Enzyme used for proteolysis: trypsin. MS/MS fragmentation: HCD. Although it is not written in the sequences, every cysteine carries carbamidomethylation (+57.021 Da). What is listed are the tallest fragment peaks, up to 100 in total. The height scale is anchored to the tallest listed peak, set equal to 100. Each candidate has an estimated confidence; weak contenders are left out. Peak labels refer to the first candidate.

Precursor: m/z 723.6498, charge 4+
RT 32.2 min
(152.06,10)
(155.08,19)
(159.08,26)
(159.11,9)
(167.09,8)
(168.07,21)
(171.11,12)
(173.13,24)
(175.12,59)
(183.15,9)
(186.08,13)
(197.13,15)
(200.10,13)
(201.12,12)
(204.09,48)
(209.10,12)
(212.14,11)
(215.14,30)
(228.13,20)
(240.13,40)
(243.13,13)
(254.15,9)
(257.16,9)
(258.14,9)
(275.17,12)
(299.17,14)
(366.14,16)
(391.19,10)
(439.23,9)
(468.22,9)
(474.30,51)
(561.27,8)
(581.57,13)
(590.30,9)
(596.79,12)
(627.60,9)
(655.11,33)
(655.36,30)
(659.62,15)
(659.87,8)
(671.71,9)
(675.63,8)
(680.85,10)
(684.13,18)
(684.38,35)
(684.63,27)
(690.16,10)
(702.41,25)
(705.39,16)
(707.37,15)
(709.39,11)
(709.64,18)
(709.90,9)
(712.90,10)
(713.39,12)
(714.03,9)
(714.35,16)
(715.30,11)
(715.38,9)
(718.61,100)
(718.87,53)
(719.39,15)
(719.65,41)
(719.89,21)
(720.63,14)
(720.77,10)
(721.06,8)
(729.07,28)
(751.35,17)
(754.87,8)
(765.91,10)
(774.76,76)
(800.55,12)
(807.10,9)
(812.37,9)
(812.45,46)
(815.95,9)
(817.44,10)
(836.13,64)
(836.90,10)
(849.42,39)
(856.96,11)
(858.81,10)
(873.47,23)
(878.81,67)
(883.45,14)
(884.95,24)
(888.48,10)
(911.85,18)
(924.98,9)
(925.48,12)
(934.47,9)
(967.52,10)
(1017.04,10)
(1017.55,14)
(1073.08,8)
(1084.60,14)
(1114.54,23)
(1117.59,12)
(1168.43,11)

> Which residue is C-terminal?
Residue: arginine (R).

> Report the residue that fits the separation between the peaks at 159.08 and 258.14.
Observed 99.06, residue mass 99.07, matched to valine (V).

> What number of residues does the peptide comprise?
Residues: 28.

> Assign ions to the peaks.
175.12 -> y1; 474.30 -> y4; 702.41 -> y6; 817.44 -> y7; 888.48 -> y8; 1117.59 -> y10; 765.91 -> y14^2; 671.71 -> y19^3; 705.39 -> y20^3; 729.07 -> y21^3; 774.76 -> y22^3; 812.45 -> y23^3; 836.13 -> y24^3; 878.81 -> y25^3; 911.85 -> y26^3; 684.13 -> y26^4; 709.39 -> y27^4; 159.08 -> b2; 258.14 -> b3; 873.47 -> b26^3; 257.16 -> y2-17; 1084.60 -> y21-17^2; 240.13 -> b3-18; 439.23 -> b5-18; 719.39 -> prec-17^4; 299.17 -> internal VQA; 684.38 -> y26^4 M+1; 684.63 -> y26^4 M+2; 709.64 -> y27^4 M+1; 709.90 -> y27^4 M+2

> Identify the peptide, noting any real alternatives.
GTVQALHATGARVVAVSRTQADLDSLVR
Probability correct: 0.99